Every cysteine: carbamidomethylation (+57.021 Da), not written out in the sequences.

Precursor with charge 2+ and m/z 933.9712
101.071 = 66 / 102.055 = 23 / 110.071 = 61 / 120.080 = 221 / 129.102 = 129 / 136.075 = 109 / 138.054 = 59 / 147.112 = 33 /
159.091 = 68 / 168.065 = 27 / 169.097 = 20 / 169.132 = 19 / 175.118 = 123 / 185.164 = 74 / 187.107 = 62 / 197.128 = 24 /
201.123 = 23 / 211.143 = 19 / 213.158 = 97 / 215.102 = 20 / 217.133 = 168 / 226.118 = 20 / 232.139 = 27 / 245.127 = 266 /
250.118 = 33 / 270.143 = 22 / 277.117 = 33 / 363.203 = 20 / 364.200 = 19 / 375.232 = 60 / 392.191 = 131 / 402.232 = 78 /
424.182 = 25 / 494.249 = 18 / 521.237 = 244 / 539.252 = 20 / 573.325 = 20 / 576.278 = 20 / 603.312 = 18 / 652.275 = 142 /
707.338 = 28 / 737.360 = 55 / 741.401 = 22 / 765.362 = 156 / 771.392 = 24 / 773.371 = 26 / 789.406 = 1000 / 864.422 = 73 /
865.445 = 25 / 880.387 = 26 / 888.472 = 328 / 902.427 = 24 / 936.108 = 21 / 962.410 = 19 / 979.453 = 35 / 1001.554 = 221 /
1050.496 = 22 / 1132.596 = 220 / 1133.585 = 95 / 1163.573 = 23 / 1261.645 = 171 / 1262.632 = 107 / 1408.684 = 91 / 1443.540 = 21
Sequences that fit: {"DVPFFEMLVPTTDTVR": "confident"}
Formula: C85H131N19O26S
Protein: Dynein axonemal heavy chain 6 (DNAH6, Q9C0G6)
Position in protein: 2062-2077
Taxon: Homo sapiens
Neutral mass: 1865.928 Da
Assignments: [(175.118, "y1"), (375.232, "y3"), (789.406, "y7"), (888.472, "y8"), (1001.554, "y9"), (1132.596, "y10"), (1261.645, "y11"), (215.102, "b2"), (979.453, "b8"), (771.392, "y7-18"), (187.107, "a2"), (169.132, "int(VP-28)"), (185.164, "int(LV-28)"), (197.128, "int(VP)"), (201.123, "int(TV)"), (213.158, "int(LV)"), (217.133, "int(PF-28)"), (245.127, "int(PF)"), (277.117, "int(FE)"), (392.191, "int(PFF)"), (424.182, "int(FFE)"), (521.237, "int(PFFE)"), (652.275, "int(PFFEM)"), (765.362, "int(PFFEML)"), (102.055, "immonium E"), (120.080, "immonium F")]

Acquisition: Species sampled: Homo sapiens. Experimental condition: material: ejaculated spermatozoa. The digesting enzyme was trypsin. Peptides were fragmented with HCD.